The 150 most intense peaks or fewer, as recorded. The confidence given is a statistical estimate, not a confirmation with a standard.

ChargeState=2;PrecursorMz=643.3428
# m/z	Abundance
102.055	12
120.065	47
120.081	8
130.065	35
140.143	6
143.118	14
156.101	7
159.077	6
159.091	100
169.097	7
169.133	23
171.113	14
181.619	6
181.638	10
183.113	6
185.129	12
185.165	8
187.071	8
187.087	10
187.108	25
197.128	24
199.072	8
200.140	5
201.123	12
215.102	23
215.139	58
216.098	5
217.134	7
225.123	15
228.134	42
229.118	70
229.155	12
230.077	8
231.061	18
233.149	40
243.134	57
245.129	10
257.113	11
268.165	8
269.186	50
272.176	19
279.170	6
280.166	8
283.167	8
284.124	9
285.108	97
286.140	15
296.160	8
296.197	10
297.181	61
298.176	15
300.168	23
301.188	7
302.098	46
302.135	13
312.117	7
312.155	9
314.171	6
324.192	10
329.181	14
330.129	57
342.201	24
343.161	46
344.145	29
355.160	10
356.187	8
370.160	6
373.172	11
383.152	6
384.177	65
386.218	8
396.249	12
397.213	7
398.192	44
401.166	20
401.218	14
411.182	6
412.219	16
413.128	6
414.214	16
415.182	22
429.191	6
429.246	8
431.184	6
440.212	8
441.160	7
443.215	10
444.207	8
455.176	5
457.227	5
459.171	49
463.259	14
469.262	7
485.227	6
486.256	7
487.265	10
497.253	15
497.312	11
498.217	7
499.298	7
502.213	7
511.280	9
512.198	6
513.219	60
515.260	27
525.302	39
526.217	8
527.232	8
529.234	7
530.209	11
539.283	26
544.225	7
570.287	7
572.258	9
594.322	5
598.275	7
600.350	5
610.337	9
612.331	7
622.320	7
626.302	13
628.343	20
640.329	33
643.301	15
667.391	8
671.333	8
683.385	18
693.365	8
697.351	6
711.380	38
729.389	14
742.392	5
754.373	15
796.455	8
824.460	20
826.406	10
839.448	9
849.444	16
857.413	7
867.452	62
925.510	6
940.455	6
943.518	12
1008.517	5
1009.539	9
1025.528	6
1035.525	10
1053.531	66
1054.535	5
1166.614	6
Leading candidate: GGLDPVTGGLWLT [very strong]
Elemental formula: C59H92N14O18
Error: -0.3 ppm
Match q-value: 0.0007
Neutral mass: 1284.671 Da
Termini: one end was not made by the enzyme
Residues the ladder does not order: G1-L3
Assignments:
ion	m/z
y1	120.065
y2	233.149
y9	943.518
b3	228.134
b4	343.161
b5	440.212
b6	539.283
b7	640.329
b8	697.351
b9	754.373
b10	867.452
b11	1053.531
b12	1166.614
y1-H2O	102.055
y2-H2O	215.139
y3-H2O	401.218
y6-H2O	628.343
y7-H2O	729.389
y9-H2O	925.510
b7-H2O	622.320
b10-H2O	849.444
b11-H2O	1035.525
a3	200.140
a5	412.219
a7	612.331
TGG internal	216.098
PVT-H2O internal	280.166
GLD internal	286.140
PVT internal	298.176
DPV internal	312.155
TGGL internal	329.181
GGLW internal	414.214
PVTGGL internal	525.302
imm(W)	159.091
b11 iso1	1054.535

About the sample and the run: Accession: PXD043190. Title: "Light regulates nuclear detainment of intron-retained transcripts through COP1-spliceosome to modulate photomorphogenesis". The sample comes from Arabidopsis thaliana. Conditions of this sample: genotype: DCS2 overexpression (YFP tag); treatment: immunoprecipitation bait DCS2 (YFP tag). Digestion enzyme: trypsin. The instrument in this experiment was Orbitrap Fusion; ions were fragmented by HCD.